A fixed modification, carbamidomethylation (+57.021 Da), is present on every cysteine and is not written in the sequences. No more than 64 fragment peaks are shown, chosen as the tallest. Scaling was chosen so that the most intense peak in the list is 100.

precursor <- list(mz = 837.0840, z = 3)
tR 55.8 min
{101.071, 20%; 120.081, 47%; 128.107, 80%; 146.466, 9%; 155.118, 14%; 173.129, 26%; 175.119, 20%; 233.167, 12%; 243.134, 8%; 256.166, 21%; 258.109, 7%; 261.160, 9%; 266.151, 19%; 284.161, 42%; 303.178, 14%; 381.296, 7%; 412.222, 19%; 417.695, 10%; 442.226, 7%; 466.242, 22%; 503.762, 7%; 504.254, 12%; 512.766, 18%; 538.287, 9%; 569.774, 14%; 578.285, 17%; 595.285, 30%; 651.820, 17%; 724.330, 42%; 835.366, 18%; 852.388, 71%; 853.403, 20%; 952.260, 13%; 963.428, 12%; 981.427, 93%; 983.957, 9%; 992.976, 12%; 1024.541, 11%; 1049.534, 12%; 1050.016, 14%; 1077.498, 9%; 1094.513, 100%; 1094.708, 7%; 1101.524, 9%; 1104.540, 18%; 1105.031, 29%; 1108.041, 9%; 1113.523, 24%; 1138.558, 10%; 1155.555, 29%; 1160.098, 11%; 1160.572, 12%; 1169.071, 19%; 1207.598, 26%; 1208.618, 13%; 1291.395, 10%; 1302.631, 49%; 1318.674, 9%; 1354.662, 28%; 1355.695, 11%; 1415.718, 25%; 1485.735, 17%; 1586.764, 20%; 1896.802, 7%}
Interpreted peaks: 175.12 y1, 303.18 y2, 466.24 y3, 595.29 y4, 724.33 y5, 852.39 y6, 981.43 y7, 1094.51 y8, 1207.60 y9, 1354.66 y10, 1586.76 y12, 992.98 y15++, 284.16 b2, 412.22 b3, 512.77 b8++, 1155.56 b9, 578.29 b9++, 1302.63 b10, 651.82 b10++, 1415.72 b11, 835.37 y6-NH3, 417.70 y6-H2O++, 963.43 y7-H2O, 1077.50 y8-NH3, 853.40 y13-H2O++, 983.96 y15-H2O++, 1104.54 y17-H2O++, 1105.03 y17-NH3++, 266.15 b2-H2O, 503.76 b8-H2O++, 504.25 b8-NH3++, 569.77 b9-NH3++, 128.11 a1, 256.17 a2, 233.17 internal LF-CO, 243.13 internal LE, 258.11 internal EQ, 261.16 internal LF, 101.07 imm. Q, 120.08 imm. F
Proposed sequence: (ac)-LQQLFNHTMFILEQEEYQR, probable, 90%
Modified residues: acetylation on the N-terminus
Chemical formula: C113H169N29O34S
Monoisotopic mass: 2508.2107 Da
Precursor error: +7.7 ppm
Measured neutral mass: 2508.230 Da
Order not shown by the fragments: L1-Q2, F5-H7

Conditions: Sample from Homo sapiens. Protease for the digest: trypsin. Ions fragmented via HCD.